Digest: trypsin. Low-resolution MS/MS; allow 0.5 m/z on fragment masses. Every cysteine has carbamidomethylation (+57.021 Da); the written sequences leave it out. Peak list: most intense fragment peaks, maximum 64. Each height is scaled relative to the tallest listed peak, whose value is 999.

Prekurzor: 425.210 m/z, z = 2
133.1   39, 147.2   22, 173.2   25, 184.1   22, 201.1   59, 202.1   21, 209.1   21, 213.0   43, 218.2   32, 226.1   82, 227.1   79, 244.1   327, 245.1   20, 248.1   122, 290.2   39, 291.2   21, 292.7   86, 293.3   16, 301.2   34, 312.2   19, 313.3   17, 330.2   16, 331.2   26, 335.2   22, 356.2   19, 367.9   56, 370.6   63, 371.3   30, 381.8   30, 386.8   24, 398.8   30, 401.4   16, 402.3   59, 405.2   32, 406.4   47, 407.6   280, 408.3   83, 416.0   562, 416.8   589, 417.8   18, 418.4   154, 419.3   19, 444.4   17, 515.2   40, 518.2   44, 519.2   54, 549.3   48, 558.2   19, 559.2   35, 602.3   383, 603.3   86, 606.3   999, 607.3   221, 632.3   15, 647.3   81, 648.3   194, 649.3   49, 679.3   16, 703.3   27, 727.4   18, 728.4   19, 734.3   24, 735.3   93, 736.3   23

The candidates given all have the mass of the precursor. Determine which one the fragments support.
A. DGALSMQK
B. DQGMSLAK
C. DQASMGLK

Answer: B
The counts of b and y ions that match are 9 for A, 13 for B and 7 for C.

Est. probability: 0.99
Fragment matches: y1 147.2; y2 218.2; b2-H2O 226.1; b2 244.1; b3 301.2; y3 331.2; parent-H2O++ 416.0; y4 418.4; y4 M+1 419.3; b5 519.2; y5 549.3; y6 606.3; y6 M+1 607.3; b6 632.3; b7 703.3; y7 734.3